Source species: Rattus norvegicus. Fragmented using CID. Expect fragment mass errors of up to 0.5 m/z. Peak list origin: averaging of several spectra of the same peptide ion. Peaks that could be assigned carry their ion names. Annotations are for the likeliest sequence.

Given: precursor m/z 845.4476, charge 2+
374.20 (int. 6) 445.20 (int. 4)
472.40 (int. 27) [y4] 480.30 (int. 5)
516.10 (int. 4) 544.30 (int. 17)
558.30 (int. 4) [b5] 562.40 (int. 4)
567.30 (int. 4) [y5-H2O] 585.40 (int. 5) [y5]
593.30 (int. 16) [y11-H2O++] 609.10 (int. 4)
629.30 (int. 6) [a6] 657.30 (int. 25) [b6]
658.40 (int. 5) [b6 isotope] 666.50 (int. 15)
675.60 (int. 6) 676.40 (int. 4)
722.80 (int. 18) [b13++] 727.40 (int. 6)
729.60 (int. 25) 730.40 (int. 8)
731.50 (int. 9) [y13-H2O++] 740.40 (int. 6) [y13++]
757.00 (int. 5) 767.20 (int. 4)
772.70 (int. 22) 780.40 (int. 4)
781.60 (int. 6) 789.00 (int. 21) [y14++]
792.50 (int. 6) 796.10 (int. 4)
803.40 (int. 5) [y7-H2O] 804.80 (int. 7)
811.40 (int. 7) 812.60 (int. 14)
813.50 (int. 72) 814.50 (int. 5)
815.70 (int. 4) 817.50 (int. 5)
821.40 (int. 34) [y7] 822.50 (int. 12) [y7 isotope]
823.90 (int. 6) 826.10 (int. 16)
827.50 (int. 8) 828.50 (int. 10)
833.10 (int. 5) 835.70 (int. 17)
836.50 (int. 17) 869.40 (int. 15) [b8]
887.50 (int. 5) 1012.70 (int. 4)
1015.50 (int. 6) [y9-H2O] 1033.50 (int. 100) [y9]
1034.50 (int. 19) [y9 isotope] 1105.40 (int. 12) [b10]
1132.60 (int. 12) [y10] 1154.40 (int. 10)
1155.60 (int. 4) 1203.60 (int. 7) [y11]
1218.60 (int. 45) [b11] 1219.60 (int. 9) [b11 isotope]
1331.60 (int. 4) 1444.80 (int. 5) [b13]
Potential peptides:
* IPEM(+15.99)AVPDVHLPEVK - 0.99
Molecular formula: C76H124N18O23S
Calculated monoisotopic mass: 1688.8807 Da
Cleavages seen: 9 of 14
Source protein: Periaxin (Prx, Q63425)
Protein positions: 482-496
Organism: Rattus norvegicus
Order taken from the database: E3-M4, P7-D8, V9-H10, P12-E13, V14-K15